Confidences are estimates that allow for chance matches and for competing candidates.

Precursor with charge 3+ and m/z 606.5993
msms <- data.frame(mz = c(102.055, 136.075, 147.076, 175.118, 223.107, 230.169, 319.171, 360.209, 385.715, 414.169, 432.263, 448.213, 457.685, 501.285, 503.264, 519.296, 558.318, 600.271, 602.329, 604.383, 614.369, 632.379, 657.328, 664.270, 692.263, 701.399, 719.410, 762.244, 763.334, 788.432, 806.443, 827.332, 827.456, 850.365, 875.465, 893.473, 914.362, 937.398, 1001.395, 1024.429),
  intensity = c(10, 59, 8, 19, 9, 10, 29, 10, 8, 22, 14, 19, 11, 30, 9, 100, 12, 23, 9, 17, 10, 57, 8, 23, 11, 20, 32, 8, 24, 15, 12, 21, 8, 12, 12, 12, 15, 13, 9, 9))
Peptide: [TMT6plex]-TTSLSSSYS[Phospho]M[Oxidation]EGSR
Est. probability: 0.98
Molecular formula: C67[13C]4H118N18[15N]O32PS | Calculated mass: 1816.7753 Da | Share of listed intensity explained: 77% | Bonds covered: 10 of 13 | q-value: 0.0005 | Order taken from the database: T1-T2, S9-M10, G12-S13
Peak assignments: 102.055 is imm. E | 136.075 is imm. Y | 175.118 is y1+ | 230.169 is intact tag | 319.171 is y3+ | 414.169 is y7-H3PO4++ | 432.263 is b2+ | 448.213 is y4+ | 457.685 is y8-H3PO4++ | 501.285 is b3-H2O+ | 519.296 is b3+ | 604.383 is a4+ | 614.369 is b4-H2O+ | 632.379 is b4+ | 664.270 is y6-H3PO4+ | 701.399 is b5-H2O+ | 719.410 is b5+ | 762.244 is y6+ | 788.432 is b6-H2O+ | 806.443 is b6+ | 827.332 is y7-H3PO4+ | 875.465 is b7-H2O+ | 893.473 is b7+ | 914.362 is y8-H3PO4+ | 1001.395 is y9-H3PO4+

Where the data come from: The sample was obtained from Danio rerio. Digestion was done with trypsin. MS/MS on Q Exactive Plus, fragmentation by HCD.